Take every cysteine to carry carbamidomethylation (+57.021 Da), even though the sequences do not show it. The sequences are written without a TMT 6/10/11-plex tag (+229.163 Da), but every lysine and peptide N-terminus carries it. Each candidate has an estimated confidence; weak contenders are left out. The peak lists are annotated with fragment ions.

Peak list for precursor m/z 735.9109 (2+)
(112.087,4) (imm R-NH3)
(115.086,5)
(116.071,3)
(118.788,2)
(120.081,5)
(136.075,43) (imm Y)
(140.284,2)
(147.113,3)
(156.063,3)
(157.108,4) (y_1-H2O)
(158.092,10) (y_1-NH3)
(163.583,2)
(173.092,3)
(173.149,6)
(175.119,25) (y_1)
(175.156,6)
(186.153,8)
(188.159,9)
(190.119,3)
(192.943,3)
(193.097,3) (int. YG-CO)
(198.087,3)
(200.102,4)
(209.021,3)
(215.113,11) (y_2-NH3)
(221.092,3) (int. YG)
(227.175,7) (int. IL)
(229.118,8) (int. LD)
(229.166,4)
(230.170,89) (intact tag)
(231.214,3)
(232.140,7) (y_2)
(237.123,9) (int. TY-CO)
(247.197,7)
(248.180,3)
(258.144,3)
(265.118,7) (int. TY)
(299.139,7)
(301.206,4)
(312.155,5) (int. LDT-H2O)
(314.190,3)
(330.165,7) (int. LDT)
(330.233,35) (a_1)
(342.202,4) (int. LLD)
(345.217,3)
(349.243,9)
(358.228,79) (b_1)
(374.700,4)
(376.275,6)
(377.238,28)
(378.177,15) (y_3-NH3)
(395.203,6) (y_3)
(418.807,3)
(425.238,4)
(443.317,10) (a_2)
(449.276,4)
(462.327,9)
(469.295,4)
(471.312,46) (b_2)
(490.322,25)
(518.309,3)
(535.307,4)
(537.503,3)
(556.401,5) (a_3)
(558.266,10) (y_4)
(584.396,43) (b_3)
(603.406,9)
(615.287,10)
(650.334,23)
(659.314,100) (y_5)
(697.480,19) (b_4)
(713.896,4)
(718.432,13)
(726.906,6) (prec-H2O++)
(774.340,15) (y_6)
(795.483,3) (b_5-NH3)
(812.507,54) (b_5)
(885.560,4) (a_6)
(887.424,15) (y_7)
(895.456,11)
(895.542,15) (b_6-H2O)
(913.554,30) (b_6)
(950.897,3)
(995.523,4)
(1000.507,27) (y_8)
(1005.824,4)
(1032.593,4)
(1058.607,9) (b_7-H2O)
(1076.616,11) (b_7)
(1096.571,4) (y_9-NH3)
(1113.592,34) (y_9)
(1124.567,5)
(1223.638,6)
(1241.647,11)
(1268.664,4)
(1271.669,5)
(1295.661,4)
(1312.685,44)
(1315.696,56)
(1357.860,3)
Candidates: {"QILLDTYYGR": "99%"}
Mods: only the fixed ones | Calculated monoisotopic mass: 1469.8081 Da | Bonds covered: 9 of 9 | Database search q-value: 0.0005

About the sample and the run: Peptides were generated by digestion with trypsin. MS instrument: Orbitrap Fusion Lumos.